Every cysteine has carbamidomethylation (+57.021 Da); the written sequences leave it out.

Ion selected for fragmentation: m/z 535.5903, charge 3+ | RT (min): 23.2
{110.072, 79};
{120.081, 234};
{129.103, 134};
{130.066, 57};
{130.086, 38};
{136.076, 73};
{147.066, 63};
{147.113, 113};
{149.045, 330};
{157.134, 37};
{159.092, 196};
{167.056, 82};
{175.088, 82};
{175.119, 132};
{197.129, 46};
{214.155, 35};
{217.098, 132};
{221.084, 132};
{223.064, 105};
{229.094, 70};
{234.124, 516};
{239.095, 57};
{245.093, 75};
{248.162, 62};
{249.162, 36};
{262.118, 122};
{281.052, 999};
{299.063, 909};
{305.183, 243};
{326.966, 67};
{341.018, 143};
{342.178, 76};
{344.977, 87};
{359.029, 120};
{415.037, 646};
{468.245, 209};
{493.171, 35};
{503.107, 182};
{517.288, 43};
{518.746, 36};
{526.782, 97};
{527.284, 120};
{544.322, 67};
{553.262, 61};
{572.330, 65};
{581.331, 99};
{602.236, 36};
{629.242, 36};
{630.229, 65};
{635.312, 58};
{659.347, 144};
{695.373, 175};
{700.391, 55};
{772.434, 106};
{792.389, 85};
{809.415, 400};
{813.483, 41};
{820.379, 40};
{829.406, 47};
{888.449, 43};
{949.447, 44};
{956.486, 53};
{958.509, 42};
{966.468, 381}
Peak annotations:
- y1 +R, 175.12
- y4 +QQL, 544.32
- y5 +D, 659.35
- y6 +L, 772.43
- y7 +W, 958.51
- b4-NH3, 493.17
- b5-H2O, 629.24
- b5-NH3, 630.23
- immonium H, 110.07
- immonium W, 159.09
Ranking:
1. QEHDHWLDQQLR (probable)
PTMs: none
Formula: C69H101N23O22
Precursor mass error: -0.1 ppm
Backbone bonds with an ion: 5 of 11
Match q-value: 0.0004
Source protein: Serine/threonine-protein phosphatase CPPED1 (CPPED1, Q58DC0)
Observed mass: 1603.749 Da

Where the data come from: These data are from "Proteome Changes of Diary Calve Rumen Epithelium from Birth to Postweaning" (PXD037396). Sample species: Bos taurus. Sample conditions: strain: Holstein; material: rumen epithelium. The protease here was trypsin. Fragmentation was carried out by HCD, with Q Exactive HF as the instrument.